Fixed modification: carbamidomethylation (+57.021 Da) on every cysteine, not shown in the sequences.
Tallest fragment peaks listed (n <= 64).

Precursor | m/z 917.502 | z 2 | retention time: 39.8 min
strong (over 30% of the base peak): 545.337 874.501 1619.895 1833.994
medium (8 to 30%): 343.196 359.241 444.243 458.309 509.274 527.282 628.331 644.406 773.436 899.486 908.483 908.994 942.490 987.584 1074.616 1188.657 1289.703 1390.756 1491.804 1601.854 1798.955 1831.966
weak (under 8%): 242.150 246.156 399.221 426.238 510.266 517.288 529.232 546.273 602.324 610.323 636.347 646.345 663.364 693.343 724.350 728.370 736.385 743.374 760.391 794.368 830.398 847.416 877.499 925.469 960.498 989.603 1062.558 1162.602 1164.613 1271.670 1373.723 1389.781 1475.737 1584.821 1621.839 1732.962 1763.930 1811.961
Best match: TLQTTTNSITEVSVLAR (very high)
Calculated monoisotopic mass: 1832.9844 Da | Cleavages seen: 13 of 16 | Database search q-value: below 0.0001 | Organism: Flavobacterium johnsoniae | Observed mass: 1832.989 Da | Residues whose order the peaks leave open: L2-Q3, T10-E11, A16-R17
Fragment ions: 242.150 (internal-LQ); 246.156 (y2); 343.196 (b3); 359.241 (y3); 426.238 (b4-H2O); 444.243 (b4); 458.309 (y4); 527.282 (b5-H2O); 545.337 (y5); 628.331 (b6-H2O); 636.347 (y12-H2O^2+); 644.406 (y6); 646.345 (b6); 760.391 (b7); 830.398 (b8-NH3); 847.416 (b8); 874.501 (y8); 908.483 (prec-H2O^2+); 908.994 (prec-NH3^2+); 942.490 (b9-H2O); 960.498 (b9); 987.584 (y9); 1074.616 (y10); 1188.657 (y11); 1289.703 (y12); 1373.723 (y13-NH3); 1390.756 (y13); 1491.804 (y14); 1601.854 (y15-H2O); 1732.962 (y16); 1833.994 (prec)

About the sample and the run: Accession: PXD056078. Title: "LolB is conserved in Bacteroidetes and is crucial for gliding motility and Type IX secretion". Organism: Flavobacterium johnsoniae. Digestion protease: trypsin. Mass spectrometer: timsTOF Pro.